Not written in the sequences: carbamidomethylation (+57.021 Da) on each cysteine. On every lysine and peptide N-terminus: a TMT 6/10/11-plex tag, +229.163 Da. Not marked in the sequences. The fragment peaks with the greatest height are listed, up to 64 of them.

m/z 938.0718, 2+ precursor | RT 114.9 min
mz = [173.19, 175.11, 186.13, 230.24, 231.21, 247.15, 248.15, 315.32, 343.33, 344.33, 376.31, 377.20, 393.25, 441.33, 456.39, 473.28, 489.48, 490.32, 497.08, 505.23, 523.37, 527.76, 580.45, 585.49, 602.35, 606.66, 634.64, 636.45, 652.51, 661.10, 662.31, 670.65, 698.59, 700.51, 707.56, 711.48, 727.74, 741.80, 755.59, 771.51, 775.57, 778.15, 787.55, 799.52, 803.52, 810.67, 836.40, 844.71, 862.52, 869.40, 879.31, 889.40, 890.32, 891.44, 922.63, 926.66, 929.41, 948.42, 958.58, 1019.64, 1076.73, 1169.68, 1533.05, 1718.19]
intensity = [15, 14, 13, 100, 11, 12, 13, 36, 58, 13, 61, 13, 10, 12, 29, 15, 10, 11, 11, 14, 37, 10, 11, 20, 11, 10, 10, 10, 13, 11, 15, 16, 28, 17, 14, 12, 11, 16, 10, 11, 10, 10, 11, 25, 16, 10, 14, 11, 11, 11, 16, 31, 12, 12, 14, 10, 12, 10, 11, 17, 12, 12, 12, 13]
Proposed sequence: IIT[Formyl]LTGPTNAIFK (probable, 85%); alternatively IITLT[Formyl]GPTNAIFK (unlikely, 5%)
The site of the modification is ambiguous.
Formula: C82[13C]8H149N17[15N]2O23
Mass error: +0.4 ppm
Explained intensity: 39%
Source protein: Poly(rC)-binding protein 1 (PCBP1, Q15365)
Measured neutral mass: 1874.129 Da
Residues whose order the peaks leave open: T8-N9
Annotation (top candidate): 315.32 = a1; 343.33 = b1; 376.31 = y1; 377.20 = y1 isotope; 456.39 = b2; 523.37 = y2; 585.49 = b3; 636.45 = y3; 698.59 = b4; 707.56 = y4; 771.51 = a5; 799.52 = b5; 803.52 = y5-H2O; 922.63 = y6; 929.41 = parent-H2O++; 1019.64 = y7; 1076.73 = y8; 1533.05 = y12

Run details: The sample derives from Homo sapiens. Peptides were generated by digestion with trypsin. For these measurements the instrument was Orbitrap Fusion and fragmentation was done by HCD. Low-resolution MS/MS; allow 0.5 m/z on fragment masses.